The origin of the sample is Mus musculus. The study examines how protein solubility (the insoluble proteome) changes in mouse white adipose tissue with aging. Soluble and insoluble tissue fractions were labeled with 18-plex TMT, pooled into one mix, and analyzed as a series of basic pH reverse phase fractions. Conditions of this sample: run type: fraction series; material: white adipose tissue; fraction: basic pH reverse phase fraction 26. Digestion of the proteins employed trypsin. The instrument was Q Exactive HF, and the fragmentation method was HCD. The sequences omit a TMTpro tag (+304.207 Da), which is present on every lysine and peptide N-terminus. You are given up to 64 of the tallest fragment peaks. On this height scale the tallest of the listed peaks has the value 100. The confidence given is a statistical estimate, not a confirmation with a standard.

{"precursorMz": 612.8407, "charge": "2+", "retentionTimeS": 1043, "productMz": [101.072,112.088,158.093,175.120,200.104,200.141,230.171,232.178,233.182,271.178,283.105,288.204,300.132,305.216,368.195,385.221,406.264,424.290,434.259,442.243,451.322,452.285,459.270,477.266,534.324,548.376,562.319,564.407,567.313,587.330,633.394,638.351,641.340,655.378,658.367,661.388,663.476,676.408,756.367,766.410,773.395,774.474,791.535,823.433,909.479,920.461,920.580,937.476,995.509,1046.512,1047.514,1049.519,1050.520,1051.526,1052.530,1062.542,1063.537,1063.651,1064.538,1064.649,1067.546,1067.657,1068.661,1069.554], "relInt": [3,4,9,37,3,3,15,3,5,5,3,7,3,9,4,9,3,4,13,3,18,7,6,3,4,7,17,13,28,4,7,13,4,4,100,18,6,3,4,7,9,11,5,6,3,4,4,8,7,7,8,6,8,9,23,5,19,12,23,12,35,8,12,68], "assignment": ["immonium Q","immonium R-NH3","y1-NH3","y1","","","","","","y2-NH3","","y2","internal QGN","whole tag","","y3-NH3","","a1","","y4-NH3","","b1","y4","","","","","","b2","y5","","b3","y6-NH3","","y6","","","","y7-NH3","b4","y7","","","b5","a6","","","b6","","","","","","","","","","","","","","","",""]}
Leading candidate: FDAQGNLR
Match probability: 99%
Modifications: only the fixed ones; Formula: C47[13C]7H86N14[15N]2O16; Calculated mass: 1223.6583 Da; Mass error: +7.0 ppm; Share of listed intensity explained: 40%; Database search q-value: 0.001; Taxon: Mus musculus; Residues the ladder does not order: none